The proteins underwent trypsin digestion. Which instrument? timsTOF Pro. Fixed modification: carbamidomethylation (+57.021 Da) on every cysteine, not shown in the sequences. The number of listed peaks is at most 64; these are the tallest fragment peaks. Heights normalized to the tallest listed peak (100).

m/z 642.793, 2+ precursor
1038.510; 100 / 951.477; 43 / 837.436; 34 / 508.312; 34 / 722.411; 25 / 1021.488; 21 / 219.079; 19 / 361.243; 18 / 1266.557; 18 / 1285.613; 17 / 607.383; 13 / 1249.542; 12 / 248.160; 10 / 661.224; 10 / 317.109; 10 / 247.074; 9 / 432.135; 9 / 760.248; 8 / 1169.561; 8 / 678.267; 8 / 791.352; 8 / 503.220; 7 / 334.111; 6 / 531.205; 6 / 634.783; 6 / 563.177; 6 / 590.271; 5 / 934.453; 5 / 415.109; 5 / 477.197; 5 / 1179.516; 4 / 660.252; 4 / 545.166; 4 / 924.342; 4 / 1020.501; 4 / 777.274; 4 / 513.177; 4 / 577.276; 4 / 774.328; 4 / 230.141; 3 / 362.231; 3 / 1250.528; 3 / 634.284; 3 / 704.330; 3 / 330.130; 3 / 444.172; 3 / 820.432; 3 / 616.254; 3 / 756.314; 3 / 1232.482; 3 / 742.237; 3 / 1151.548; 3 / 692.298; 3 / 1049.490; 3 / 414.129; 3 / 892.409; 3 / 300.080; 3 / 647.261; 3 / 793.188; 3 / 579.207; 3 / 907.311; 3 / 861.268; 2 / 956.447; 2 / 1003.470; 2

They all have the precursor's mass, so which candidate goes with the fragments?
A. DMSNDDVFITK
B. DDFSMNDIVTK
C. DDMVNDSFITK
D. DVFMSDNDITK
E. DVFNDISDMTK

Which one? A, DMSNDDVFITK. For the b and y ions, the match counts are 14 for A, 3 for B, 6 for C, 4 for D and 4 for E.

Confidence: almost certain, 99%
Identified fragments:
1038.510  y9
951.477  y8
837.436  y7
508.312  y4
722.411  y6
1021.488  y9-17
219.079  a2
361.243  y3
607.383  y5
248.160  y2
317.109  internal SND
247.074  b2
432.135  internal SNDD
760.248  b7-17
1169.561  y10
334.111  b3
563.177  b5
934.453  y8-17
477.197  internal DDVF
545.166  b5-18
924.342  b8
1020.501  y9-18
777.274  b7
634.284  precursor-17^2
330.130  internal DDV
444.172  internal NDDV
1151.548  y10-18
907.311  b8-17